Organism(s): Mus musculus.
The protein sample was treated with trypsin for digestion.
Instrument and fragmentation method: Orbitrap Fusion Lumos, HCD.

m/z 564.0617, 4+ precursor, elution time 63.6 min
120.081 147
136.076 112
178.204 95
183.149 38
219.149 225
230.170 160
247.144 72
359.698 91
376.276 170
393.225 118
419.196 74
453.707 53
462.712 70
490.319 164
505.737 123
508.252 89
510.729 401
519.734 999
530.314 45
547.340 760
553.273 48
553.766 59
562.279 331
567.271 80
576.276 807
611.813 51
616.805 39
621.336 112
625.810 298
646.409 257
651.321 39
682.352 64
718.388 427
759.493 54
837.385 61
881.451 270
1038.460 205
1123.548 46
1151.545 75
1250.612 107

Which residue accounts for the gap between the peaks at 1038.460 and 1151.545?
A gap of 113.085 fits leucine or isoleucine (L/I), residue mass 113.084.

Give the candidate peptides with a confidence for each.
* ELRDHADSNIVIMLVGNK(+229.16) (prob. 0.99)

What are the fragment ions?
376.28 is y_1 +K(+229.16) | 490.32 is y_2 +N | 547.34 is y_3 +G | 646.41 is y_4 +V | 759.49 is y_5 +L | 651.32 is b_5 | 837.39 is b_7 +AD | 419.20 is b_7++ | 462.71 is b_8++ +S | 1038.46 is b_9 +N | 519.73 is b_9++ | 1151.55 is b_10 +I | 576.28 is b_10++ | 1250.61 is b_11 +V | 625.81 is b_11++ | 682.35 is b_12++ +I | 530.31 is y_3-NH3 | 453.71 is b_8-H2O++ | 510.73 is b_9-H2O++ | 567.27 is b_10-H2O++ | 616.81 is b_11-H2O++ | 1123.55 is a_10 | 230.17 is whole tag

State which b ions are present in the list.
b5, b7, b8, b9, b10, b11 and b12.